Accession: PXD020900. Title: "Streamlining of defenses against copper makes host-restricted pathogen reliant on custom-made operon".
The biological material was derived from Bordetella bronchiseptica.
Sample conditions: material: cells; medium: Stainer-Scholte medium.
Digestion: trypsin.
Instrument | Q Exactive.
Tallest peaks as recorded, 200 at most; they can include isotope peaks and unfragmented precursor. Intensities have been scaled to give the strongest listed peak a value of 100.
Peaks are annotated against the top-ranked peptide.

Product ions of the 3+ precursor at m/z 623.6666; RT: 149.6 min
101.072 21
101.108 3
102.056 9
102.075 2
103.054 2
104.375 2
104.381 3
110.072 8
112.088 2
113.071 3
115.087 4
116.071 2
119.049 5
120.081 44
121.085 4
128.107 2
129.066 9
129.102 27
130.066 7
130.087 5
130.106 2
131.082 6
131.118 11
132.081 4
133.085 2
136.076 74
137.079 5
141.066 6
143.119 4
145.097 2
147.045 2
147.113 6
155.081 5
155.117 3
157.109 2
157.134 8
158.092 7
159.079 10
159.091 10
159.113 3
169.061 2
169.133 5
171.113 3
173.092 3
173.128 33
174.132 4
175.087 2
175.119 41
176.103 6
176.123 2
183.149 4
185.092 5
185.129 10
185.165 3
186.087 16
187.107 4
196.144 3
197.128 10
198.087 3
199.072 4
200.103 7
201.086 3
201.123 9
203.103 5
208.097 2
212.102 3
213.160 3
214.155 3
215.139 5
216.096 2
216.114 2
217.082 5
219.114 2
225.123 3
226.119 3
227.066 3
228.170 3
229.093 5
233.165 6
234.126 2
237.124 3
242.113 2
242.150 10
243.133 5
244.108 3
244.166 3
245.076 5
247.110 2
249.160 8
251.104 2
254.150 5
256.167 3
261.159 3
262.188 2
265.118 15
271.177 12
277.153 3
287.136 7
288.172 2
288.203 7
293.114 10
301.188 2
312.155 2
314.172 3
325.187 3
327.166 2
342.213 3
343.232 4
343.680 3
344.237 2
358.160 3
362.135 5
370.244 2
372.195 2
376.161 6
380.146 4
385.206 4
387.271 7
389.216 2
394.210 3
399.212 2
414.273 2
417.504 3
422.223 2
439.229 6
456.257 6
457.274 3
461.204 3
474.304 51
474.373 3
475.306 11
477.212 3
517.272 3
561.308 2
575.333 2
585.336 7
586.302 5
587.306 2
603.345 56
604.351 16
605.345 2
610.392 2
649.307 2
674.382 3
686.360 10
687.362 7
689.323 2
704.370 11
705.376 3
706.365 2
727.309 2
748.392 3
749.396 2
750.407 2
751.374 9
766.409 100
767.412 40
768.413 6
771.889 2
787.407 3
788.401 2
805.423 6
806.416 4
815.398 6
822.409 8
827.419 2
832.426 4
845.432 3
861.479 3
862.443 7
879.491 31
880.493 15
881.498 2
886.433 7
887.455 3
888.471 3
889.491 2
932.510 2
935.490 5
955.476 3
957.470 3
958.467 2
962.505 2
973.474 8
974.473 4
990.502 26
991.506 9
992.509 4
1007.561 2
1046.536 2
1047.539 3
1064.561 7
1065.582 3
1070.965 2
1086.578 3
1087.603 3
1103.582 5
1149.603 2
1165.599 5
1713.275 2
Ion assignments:
- 175.119: y1 +R
- 288.203: y2 +L
- 387.271: y3 +V
- 474.304: y4 +S
- 603.345: y5 +E
- 766.409: y6 +Y
- 879.491: y7 +I
- 1007.561: y8 +Q
- 1064.561: y9 +G
- 228.170: b2 +KV
- 342.213: b3 +N
- 456.257: b4 +N
- 704.370: b6 +FT
- 805.423: b7 +T
- 862.443: b8 +G
- 990.502: b9 +Q
- 1103.582: b10 +I
- 157.109: y1-H2O
- 158.092: y1-NH3
- 271.177: y2-NH3
- 370.244: y3-NH3
- 457.274: y4-NH3
- 585.336: y5-H2O
- 748.392: y6-H2O
- 861.479: y7-H2O
- 1047.539: y9-NH3
- 325.187: b3-NH3
- 439.229: b4-NH3
- 586.302: b5-NH3
- 686.360: b6-H2O
- 343.680: b6-H2O^2
- 787.407: b7-H2O
- 788.401: b7-NH3
- 394.210: b7-H2O^2
- 973.474: b9-NH3
- 101.108: a1
- 962.505: a9
- 159.113: internal-SV-CO
- 185.092: internal-TT-H2O
- 185.165: internal-VL-CO
- 186.087: internal-GQ
- 187.107: internal-SV
- 199.072: internal-ES-H2O
- 203.103: internal-TT
- 213.160: internal-VL
- 214.155: internal-QI-CO
- 217.082: internal-ES
- 229.093: internal-NN
- 242.150: internal-QI
- 249.160: internal-IY-CO
- 265.118: internal-YE-CO
- 277.153: internal-IY
- 287.136: internal-TGQ
- 293.114: internal-YE
- 362.135: internal-YES-H2O
- 376.161: internal-NNF
- 380.146: internal-YES
- 477.212: internal-NNFT
- 101.072: imm Q
- 102.056: imm E
- 112.088: imm R-NH3
- 120.081: imm F
- 136.076: imm Y
- 102.075: imm Q isotope
- 121.085: imm F isotope
- 137.079: imm Y isotope
- 176.123: y1 isotope
- 475.306: y4 isotope
- 587.306: b5-NH3 isotope
- 604.351: y5 isotope
- 687.362: b6-H2O isotope
- 705.376: b6 isotope
- 749.396: y6-H2O isotope
- 767.412: y6 isotope
- 768.413: y6 2nd isotope
- 880.493: y7 isotope
- 881.498: y7 2nd isotope
- 974.473: b9-NH3 isotope
- 991.506: b9 isotope
- 992.509: b9 2nd isotope
Best hit: KVNNFTTGQIYESVLR
Match probability: 99%
PTMs: none
Chemical formula: C83H133N23O26
Theoretical neutral mass: 1867.9792 Da
Precursor mass error: -0.7 ppm
Matched intensity: 64%
Bond coverage: 13 of 15
Source protein: CTP synthase (pyrG, Q7WD72)
Location: 85-100
Taxon: Bordetella bronchiseptica
Precursor neutral mass: 1867.978 Da